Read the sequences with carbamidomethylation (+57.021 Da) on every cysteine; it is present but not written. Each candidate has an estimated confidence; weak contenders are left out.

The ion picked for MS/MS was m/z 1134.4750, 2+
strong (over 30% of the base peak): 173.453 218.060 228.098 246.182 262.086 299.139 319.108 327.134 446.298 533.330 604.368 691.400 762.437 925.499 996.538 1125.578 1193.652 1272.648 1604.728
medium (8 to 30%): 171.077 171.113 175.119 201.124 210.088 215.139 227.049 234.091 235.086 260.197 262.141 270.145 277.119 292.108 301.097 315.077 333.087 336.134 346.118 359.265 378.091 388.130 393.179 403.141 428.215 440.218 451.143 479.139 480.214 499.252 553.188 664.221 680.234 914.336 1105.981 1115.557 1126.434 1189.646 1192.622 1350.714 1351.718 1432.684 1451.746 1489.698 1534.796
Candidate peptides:
1. TCGCGQN[Deamidated]GCFEAYASASSLVK	near certain, 99%
Mods: deamidation on N7; Monoisotopic mass: 2266.9293 Da; Precursor mass error: +2.7 ppm; Share of listed intensity explained: 57%; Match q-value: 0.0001; Organism: Fusobacterium nucleatum; Neutral mass: 2266.935 Da; Stretches of unproven order: T1-C2, G5-Q6, V20-K21
Annotated peaks:
| m/z | ion |
|---|---|
| 201.124 | internal SL |
| 218.060 | internal CG |
| 234.091 | a2 |
| 246.182 | y2 |
| 262.086 | b2 |
| 277.119 | internal FE |
| 301.097 | b3-H2O |
| 319.108 | b3 |
| 333.087 | internal N[Deamidated]GC |
| 346.118 | internal CGQ |
| 359.265 | y3 |
| 378.091 | internal CGC |
| 393.179 | internal AYAS |
| 403.141 | internal GCGQ |
| 446.298 | y4 |
| 451.143 | a4 |
| 479.139 | b4 |
| 533.330 | y5 |
| 604.368 | y6 |
| 664.221 | b6 |
| 691.400 | y7 |
| 762.437 | y8 |
| 925.499 | y9 |
| 996.538 | y10 |
| 1125.578 | y11 |
| 1272.648 | y12 |
| 1432.684 | y13 |
| 1489.698 | y14 |
| 1604.728 | y15 |

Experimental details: Species of origin: Fusobacterium nucleatum subsp. nucleatum ATCC 23726. Recorded for this sample: strain: ATCC 23726; material: cells; genome: NZ_CP028109.1. Digestion: trypsin. Acquisition details: instrument Orbitrap Fusion, fragmentation HCD.